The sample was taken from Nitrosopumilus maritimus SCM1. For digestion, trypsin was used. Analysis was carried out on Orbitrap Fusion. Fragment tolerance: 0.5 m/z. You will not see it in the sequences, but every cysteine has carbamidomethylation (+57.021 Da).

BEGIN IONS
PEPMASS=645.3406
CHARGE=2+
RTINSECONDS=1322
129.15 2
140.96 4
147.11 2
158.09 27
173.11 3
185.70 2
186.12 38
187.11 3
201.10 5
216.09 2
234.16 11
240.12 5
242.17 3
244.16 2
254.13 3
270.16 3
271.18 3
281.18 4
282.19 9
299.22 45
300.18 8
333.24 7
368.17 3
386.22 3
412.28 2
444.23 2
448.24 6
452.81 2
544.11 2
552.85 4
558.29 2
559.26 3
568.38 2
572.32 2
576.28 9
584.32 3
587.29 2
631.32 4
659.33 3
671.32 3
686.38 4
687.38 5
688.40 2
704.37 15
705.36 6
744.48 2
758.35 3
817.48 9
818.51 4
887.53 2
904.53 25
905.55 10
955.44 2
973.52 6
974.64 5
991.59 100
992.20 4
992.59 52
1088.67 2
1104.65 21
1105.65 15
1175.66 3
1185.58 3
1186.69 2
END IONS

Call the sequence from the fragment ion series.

At charge 2+, a precursor m/z of 645.3406 gives a neutral mass of 1288.667 Da.

y series read C-terminus first; origin at water plus a proton (19.018):
y1 147.11: +128.09 = K/Q
y2 234.16: +87.05 = S
y3 333.24: +99.08 = V
y4 448.24: +115.00 = D
y5 576.28: +128.04 = K/Q
y6 704.37: +128.09 = K/Q
y7 817.48: +113.11 = L/I
y8 904.53: +87.05 = S
y9 991.59: +87.06 = S
y10 1104.65: +113.06 = L/I
y11 1175.66: +71.01 = A
What remains between the final y ion and the whole peptide (MH+)? 114.01 = N

From the N-terminus, the b series, with one proton (1.007) as its origin:
b2 186.12: +185.11 = maybe A + N, or G + K/Q; order not shown
b3 299.22: +113.10 = L/I
b4 386.22: +87.00 = S

So the match is NAISSLQQDVSK, and its mass works out to 1288.662 Da. Telling L from I or K from Q takes more than these masses.

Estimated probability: 0.99
Fragment assignments:
  129.15 y1-H2O
  147.11 y1
  158.09 a2
  186.12 b2
  216.09 y2-H2O
  234.16 y2
  271.18 a3
  281.18 b3-H2O
  282.19 b3-NH3
  299.22 b3
  333.24 y3
  368.17 b4-H2O
  386.22 b4
  448.24 y4
  552.85 y10++
  559.26 y5-NH3
  568.38 b6-H2O
  576.28 y5
  687.38 y6-NH3
  688.40 y6-NH3 iso1
  704.37 y6
  705.36 y6 iso1
  817.48 y7
  818.51 y7 iso1
  887.53 y8-NH3
  904.53 y8
  905.55 y8 iso1
  973.52 y9-H2O
  991.59 y9
  1104.65 y10
  1105.65 y10 iso1
  1175.66 y11